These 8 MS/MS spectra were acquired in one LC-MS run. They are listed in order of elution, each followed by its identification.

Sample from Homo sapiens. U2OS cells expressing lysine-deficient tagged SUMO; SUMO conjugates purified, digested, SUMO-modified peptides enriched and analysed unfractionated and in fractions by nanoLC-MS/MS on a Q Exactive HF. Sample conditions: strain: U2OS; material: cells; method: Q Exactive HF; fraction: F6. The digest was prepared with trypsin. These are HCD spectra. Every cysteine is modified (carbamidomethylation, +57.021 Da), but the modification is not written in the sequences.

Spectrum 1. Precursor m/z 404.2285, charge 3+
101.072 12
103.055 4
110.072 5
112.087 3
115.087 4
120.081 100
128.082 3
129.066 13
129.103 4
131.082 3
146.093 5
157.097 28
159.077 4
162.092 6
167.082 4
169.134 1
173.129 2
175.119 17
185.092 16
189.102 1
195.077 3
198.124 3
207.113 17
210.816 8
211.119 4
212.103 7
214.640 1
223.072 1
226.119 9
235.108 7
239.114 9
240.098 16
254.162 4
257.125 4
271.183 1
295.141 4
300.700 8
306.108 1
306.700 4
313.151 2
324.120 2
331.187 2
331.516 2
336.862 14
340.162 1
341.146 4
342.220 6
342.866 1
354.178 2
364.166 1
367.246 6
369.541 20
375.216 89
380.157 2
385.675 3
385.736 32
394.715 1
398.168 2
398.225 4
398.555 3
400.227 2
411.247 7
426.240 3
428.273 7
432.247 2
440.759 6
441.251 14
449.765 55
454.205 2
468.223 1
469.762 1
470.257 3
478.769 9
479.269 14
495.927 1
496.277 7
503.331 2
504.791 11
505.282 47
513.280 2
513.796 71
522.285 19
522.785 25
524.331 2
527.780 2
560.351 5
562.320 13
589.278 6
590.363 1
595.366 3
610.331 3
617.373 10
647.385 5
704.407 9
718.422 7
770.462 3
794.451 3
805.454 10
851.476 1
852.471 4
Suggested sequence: SPQQSAALPRR
Conf.: 99%
Alternative assignments: none found
Calculated monoisotopic mass: 1209.6578 Da
Species: Homo sapiens
Marked peaks: y1 +R 175.119; y3 +PR 428.273; y3^2 214.640; y4^2 +L 271.183; y5^2 +A 306.700; y6^2 +A 342.220; y7 +S 770.462; y7^2 385.736; y8^2 +Q 449.765; y9^2 +Q 513.796; y9^3 342.866; y10^2 +P 562.320; y10^3 375.216; b2 +SP 185.092; b3 +Q 313.151; y3-NH3 411.247; y4-NH3 524.331; y5-NH3 595.366; y8-H2O^2 440.759; y8-NH3^2 441.251; y9-H2O^2 504.791; y9-NH3^2 505.282; b2-H2O 167.082; b3-H2O 295.141; a2 157.097; precursor-H2O^3 398.225; precursor-NH3^3 398.555; int PQQ 354.178; int LPR 367.246; Q immonium 101.072; R-NH3 immonium 112.087

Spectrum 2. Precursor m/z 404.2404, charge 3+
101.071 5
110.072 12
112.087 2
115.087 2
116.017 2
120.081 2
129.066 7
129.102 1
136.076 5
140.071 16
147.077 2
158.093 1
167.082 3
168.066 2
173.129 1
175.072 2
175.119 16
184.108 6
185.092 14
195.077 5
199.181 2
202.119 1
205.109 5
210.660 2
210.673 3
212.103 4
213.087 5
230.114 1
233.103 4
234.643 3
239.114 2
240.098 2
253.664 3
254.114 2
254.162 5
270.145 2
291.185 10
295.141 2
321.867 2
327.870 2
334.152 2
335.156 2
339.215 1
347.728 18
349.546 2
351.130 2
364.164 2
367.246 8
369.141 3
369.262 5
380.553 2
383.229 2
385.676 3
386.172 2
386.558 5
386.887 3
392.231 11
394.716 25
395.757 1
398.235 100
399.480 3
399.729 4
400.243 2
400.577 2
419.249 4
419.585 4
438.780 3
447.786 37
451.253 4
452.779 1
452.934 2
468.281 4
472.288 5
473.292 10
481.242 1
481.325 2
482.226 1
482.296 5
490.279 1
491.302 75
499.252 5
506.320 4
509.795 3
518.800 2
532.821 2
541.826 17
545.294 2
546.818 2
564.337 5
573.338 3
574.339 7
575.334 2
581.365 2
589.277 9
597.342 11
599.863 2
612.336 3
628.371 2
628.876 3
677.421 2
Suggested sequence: QTSSLIIHRR
Conf.: 99%
Alternative assignments: none found
Calculated monoisotopic mass: 1209.6942 Da
Marked peaks: y1 +R 175.119; y3 +HR 468.281; y3^2 234.643; y4 +I 581.365; y4^2 291.185; y5^2 +I 347.728; y7^2 +SL 447.786; y8^2 +S 491.302; y8^3 327.870; y9^2 +T 541.826; b2 +QT 230.114; b9^2 518.800; y1-NH3 158.093; y3-NH3 451.253; y4-NH3 564.337; y5-NH3 677.421; y5-NH3^2 339.215; y6-NH3^2 395.757; y7-H2O^2 438.780; y8-H2O^2 482.296; y9-H2O^2 532.821; b2-H2O 212.103; b2-NH3 213.087; b4-H2O 386.172; b5-H2O 499.252; b6-H2O 612.336; b9-H2O^2 509.795; a1 101.071; a2 202.119; precursor-H2O^3 398.235; int SS-CO 147.077; int SS 175.072; H immonium 110.072; R-NH3 immonium 112.087

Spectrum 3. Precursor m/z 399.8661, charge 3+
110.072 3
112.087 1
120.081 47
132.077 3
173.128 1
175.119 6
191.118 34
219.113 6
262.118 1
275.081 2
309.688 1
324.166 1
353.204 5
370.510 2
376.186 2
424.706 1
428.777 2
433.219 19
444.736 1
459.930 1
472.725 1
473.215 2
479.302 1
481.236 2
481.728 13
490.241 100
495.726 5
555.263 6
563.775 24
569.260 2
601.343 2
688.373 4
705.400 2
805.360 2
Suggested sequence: AFNCSSSLRR
Conf.: 99%
Alternative assignments: none found
Calculated monoisotopic mass: 1196.5720 Da
Species: Homo sapiens
Marked peaks: y1 +R 175.119; y5^2 309.688; y6 +S 705.400; y6^2 353.204; y7^2 +C 433.219; y8^2 +N 490.241; y9^2 +F 563.775; y9^3 376.186; b2 +AF 219.113; y5-NH3 601.343; y6-NH3 688.373; y7-NH3^2 424.706; y8-H2O^2 481.236; y8-NH3^2 481.728; y9-NH3^2 555.263; a2 191.118; int FN 262.118; int NC 275.081; R-NH3 immonium 112.087; F immonium 120.081

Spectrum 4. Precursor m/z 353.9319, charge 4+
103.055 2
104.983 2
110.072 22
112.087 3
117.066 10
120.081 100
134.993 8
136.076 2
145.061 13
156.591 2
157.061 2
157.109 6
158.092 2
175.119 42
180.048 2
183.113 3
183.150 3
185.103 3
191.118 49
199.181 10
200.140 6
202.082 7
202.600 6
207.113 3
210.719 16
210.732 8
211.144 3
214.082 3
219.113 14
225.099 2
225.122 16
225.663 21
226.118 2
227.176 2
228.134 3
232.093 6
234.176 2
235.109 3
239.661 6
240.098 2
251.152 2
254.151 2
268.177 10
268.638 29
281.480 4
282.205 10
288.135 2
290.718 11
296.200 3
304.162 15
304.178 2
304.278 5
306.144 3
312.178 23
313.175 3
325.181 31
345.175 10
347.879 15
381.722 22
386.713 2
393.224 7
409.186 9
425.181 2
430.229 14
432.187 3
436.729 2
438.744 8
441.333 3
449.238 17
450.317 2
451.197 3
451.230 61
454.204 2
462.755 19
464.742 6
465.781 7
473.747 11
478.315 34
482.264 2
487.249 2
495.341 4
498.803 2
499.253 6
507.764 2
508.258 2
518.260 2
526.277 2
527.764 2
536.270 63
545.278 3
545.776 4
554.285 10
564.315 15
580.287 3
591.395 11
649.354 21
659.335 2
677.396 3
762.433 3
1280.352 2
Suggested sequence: AFSGSSNLLSHHR
Conf.: 99%
Alternative assignments: none found
Calculated monoisotopic mass: 1411.6957 Da
Species: Homo sapiens
Marked peaks: y1 +R 175.119; y2 +H 312.178; y2^2 156.591; y3 +H 449.238; y3^2 225.122; y4 +S 536.270; y4^2 268.638; y5 +L 649.354; y5^2 325.181; y6 +L 762.433; y6^2 381.722; y7^2 +N 438.744; y8^2 +S 482.264; y10^2 +GS 554.285; b2 +AF 219.113; b3 +S 306.144; y1-H2O 157.109; y1-NH3 158.092; y4-H2O 518.260; y7-NH3^2 430.229; y8-NH3^2 473.747; y10-H2O^2 545.278; y10-NH3^2 545.776; b3-H2O 288.135; b5-H2O 432.187; a2 191.118; int SG-CO 117.066; int SG 145.061; int LL-CO 199.181; int NL-CO 200.140; int SN 202.082; int FS-CO 207.113; int SGS-H2O 214.082; int SH 225.099; int LL 227.176; int NL 228.134; int SGS 232.093; int FS 235.109; H immonium 110.072; R-NH3 immonium 112.087; F immonium 120.081

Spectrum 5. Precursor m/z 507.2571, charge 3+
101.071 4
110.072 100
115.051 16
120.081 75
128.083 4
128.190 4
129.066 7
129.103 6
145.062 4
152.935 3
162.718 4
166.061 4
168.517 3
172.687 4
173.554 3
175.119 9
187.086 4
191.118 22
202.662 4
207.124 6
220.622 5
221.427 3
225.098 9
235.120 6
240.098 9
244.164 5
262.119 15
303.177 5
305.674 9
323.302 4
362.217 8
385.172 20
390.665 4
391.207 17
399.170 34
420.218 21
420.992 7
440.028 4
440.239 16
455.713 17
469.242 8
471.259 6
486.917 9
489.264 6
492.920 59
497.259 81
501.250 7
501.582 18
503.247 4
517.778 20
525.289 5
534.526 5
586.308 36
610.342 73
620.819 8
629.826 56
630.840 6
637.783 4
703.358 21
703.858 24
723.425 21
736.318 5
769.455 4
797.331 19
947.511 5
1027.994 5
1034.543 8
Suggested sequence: [+43.0058]-AFSHSSHLIGHQR
Conf.: 99%
Alternative assignments: none found
Calculated monoisotopic mass: 1518.7440 Da
Species: Homo sapiens
Marked peaks: y1 +R 175.119; y2 +Q 303.177; y3 +H 440.239; y3^2 220.622; y4 +G 497.259; y5 +I 610.342; y5^2 305.674; y6 +L 723.425; y6^2 362.217; y8 +SH 947.511; y9 +S 1034.543; y9^2 517.778; y10^2 +H 586.308; y10^3 391.207; y11^2 +S 629.826; y11^3 420.218; y12^2 +F 703.358; y12^3 469.242; b1 +[+43.0058]-A 115.051; b2 +F 262.119; b7 797.331; b7^2 399.170; b8^2 +L 455.713; y11-H2O^2 620.819; b9-H2O^2 503.247; precursor-H2O^3 501.250; precursor-NH3^3 501.582; int SH 225.098; Q immonium 101.071; H immonium 110.072; F immonium 120.081; y12^2+i 703.858

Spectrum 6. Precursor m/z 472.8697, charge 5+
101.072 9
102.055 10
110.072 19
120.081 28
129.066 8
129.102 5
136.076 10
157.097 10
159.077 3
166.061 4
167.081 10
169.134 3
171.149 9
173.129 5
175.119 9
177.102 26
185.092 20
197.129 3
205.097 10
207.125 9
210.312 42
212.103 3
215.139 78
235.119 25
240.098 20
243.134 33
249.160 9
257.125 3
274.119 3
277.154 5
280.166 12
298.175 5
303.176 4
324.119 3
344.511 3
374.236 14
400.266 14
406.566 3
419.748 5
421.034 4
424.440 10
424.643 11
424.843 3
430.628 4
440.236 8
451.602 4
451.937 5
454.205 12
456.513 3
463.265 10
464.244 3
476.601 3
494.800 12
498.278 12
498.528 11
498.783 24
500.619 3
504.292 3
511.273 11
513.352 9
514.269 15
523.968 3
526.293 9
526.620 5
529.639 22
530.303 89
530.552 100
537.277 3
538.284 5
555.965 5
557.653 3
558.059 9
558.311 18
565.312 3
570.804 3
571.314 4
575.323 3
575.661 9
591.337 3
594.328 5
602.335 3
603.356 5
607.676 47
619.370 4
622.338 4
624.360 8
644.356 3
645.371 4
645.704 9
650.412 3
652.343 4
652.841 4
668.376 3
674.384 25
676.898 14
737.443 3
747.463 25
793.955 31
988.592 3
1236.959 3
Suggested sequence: LEPSLPHPHHQVLQPHLPRK
Conf.: 99%
Alternative assignments: none found
Calculated monoisotopic mass: 2359.3026 Da
Species: Homo sapiens
Marked peaks: y3 +PRK 400.266; y4 +L 513.352; y5 +H 650.412; y6 +P 747.463; y6^2 374.236; y11^2 676.898; y11^3 451.602; y13^2 +PH 793.955; y13^3 529.639; y14^3 +H 575.323; y15^3 +P 607.676; y16^3 +L 645.371; y17^3 +S 674.384; y18^5 +P 424.440; b2 +LE 243.134; y1-H2O 129.102; a2 215.139; int PSL-H2O 280.166; int PSL 298.175; Q immonium 101.072; E immonium 102.055; H immonium 110.072; y18^5+i 424.643; y18^5+2i 424.843; y11^3+i 451.937

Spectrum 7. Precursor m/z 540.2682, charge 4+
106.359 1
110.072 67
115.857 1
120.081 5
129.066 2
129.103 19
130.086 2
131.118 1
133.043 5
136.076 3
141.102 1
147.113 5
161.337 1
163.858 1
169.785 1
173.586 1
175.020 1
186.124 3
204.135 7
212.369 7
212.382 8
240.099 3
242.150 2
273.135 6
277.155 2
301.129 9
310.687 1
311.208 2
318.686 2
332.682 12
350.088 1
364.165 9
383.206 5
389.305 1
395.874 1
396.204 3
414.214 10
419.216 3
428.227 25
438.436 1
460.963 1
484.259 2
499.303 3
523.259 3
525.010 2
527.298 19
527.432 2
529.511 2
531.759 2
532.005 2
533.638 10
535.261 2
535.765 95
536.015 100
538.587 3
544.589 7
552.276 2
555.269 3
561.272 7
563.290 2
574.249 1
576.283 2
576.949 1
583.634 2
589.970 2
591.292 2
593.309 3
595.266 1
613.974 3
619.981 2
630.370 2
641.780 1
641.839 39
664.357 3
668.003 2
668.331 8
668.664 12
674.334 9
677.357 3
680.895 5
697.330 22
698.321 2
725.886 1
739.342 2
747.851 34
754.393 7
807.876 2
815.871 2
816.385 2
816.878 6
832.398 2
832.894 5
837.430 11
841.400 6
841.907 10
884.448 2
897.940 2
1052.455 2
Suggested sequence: HYLIHTGQRPFGCNICGK
Conf.: 99%
Alternative assignments: none found
Calculated monoisotopic mass: 2157.0360 Da
Species: Homo sapiens
Marked peaks: y1 +K 147.113; y2 +G 204.135; y3 +C 364.165; y5 +NI 591.292; y12^2 697.330; y13^2 +T 747.851; y14^2 +H 816.385; y14^3 544.589; y16^3 +LI 619.981; y17^3 +Y 674.334; b2 +HY 301.129; b3 +L 414.214; b4 +I 527.298; b5 +H 664.357; b5^2 332.682; b6^2 +T 383.206; b13^3 523.259; b14^2 +N 841.400; b14^3 561.272; b15^2 +I 897.940; y1-H2O 129.103; y1-NH3 130.086; y2-H2O 186.124; y13-NH3^2 739.342; b3-H2O 396.204; b14-H2O^2 832.398; b14-NH3^2 832.894; a2 273.135; a4 499.303; precursor-H2O^4 535.765; precursor-NH3^4 536.015; int YL 277.155; H immonium 110.072; F immonium 120.081; C(cam) immonium 133.043; Y immonium 136.076; b14^2+i 841.907

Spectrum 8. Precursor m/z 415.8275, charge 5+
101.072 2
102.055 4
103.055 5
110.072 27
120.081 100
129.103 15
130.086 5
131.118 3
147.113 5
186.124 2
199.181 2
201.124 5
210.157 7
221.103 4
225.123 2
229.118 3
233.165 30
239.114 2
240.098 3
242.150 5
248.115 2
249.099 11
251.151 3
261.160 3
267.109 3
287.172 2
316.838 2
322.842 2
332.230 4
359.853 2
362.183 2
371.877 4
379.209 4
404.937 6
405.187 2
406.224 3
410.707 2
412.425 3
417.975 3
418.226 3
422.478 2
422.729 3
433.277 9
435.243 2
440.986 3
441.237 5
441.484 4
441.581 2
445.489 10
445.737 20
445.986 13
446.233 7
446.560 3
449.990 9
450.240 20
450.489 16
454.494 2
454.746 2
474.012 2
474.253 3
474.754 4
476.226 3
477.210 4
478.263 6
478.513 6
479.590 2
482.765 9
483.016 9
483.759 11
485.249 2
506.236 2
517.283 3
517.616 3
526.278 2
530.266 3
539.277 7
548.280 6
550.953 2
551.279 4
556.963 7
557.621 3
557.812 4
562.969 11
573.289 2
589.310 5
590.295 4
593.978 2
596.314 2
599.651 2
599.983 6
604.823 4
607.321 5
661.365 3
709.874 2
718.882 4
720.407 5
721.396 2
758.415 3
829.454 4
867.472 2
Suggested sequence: FIQHLDLIEHASTHTGKK
Conf.: 99%
Alternative assignments: none found
Calculated monoisotopic mass: 2074.0960 Da
Species: Homo sapiens
Marked peaks: y1 +K 147.113; y3 +GK 332.230; y4 +T 433.277; y7 +STH 758.415; y8 +A 829.454; y9^2 +H 483.759; y9^3 322.842; y10^2 +E 548.280; y11^2 +I 604.823; y12^2 +L 661.365; y13^2 +D 718.882; y13^3 479.590; y14^3 +L 517.283; y15^3 +H 562.969; b2 +FI 261.160; b4 +QH 526.278; b7 +LDL 867.472; y1-H2O 129.103; y1-NH3 130.086; y8-H2O^2 406.224; y9-H2O^2 474.754; y10-H2O^2 539.277; y11-NH3^2 596.314; y13-H2O^2 709.874; a2 233.165; precursor-NH3^5 412.425; int GK 186.124; int LD-CO 201.124; int TH-H2O 221.103; int LD 229.118; int TH 239.114; int IQ 242.150; int EH-H2O 249.099; int HL 251.151; int EH 267.109; int TGK 287.172; int IQH 379.209; Q immonium 101.072; E immonium 102.055; H immonium 110.072; F immonium 120.081; y14^3+i 517.616